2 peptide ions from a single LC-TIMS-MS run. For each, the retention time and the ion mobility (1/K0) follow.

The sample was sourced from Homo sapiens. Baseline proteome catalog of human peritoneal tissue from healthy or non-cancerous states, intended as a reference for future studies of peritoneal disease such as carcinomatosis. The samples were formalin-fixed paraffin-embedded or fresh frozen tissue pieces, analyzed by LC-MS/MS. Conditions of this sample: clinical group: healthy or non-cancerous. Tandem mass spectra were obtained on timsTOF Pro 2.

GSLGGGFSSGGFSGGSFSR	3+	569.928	50.0	0.830
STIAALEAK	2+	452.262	22.9	0.766